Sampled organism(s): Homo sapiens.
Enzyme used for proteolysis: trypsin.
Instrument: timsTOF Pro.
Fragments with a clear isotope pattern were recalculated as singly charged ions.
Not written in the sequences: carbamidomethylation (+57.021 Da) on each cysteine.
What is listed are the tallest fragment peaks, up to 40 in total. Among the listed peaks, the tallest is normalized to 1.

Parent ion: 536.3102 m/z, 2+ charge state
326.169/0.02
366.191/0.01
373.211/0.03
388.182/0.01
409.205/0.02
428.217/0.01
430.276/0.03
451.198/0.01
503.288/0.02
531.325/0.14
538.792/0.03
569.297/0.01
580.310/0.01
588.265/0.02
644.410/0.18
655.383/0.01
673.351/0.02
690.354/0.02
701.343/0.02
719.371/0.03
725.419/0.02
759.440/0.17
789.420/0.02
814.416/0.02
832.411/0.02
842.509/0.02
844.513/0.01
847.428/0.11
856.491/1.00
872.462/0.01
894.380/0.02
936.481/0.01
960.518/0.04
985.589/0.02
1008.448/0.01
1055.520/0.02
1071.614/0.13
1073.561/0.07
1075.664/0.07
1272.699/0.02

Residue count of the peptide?
Peptide length = 10 residues.

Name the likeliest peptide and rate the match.
SKPDLTAALR
Confidence: 0.99
Other contenders: none

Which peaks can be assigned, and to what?
int. PDL: 326.169
b4: 428.217
y4: 430.276
y5: 531.325
int. PDLTAA: 569.297
y6: 644.410
y7: 759.440
y8: 856.491
precursor: 1071.614